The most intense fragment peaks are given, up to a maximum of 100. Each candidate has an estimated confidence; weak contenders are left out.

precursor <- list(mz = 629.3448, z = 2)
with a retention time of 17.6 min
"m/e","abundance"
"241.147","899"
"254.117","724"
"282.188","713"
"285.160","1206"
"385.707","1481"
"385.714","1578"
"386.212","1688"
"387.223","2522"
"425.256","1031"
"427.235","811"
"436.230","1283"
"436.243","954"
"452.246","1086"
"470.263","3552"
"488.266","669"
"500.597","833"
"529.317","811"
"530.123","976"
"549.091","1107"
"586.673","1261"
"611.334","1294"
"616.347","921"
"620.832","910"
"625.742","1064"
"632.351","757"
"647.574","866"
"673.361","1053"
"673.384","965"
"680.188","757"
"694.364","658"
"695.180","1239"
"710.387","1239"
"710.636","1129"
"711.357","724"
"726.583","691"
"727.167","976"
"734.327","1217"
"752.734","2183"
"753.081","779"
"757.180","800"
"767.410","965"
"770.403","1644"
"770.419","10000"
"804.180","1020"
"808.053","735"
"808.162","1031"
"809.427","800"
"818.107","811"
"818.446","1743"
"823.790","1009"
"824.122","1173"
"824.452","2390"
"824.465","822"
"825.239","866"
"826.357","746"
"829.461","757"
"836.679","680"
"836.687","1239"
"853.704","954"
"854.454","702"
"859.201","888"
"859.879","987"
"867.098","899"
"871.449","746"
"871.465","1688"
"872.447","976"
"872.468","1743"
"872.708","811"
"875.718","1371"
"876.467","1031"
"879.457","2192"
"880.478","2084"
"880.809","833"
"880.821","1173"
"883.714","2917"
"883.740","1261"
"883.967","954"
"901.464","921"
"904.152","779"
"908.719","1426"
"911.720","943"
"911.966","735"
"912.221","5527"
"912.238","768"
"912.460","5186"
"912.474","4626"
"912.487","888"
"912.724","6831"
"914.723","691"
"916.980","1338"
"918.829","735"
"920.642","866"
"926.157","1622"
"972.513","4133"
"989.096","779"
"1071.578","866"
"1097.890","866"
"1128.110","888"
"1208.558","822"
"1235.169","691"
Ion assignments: y(5) at 529.32 | y(6) +S at 616.35 | y(7) +G at 673.36 | y(8) +P at 770.42 | y(8)^2 at 385.71 | y(9) +T at 871.47 | y(9)^2 at 436.23 | y(10) +T at 972.51 | y(11) +V at 1071.58 | b(4) at 387.22 | b(5) +T at 488.27 | y(9)-H2O^2 at 427.24 | b(5)-H2O at 470.26 | b(8)-H2O at 711.36 | parent-NH3^2 at 620.83 | y(9) M+1 at 872.47
Candidate sequences: {"SVVTTPGSPSLGR": "confident"}
Modified residues: none; Calculated monoisotopic mass: 1256.6725 Da; Share of listed intensity explained: 24%; Backbone bonds with an ion: 7 of 12; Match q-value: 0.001

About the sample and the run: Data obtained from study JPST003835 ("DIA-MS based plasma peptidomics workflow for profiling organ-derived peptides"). Taxon: Mus musculus. The peptides were not produced by a protease digestion step. Analysis was carried out on timsTOF HT.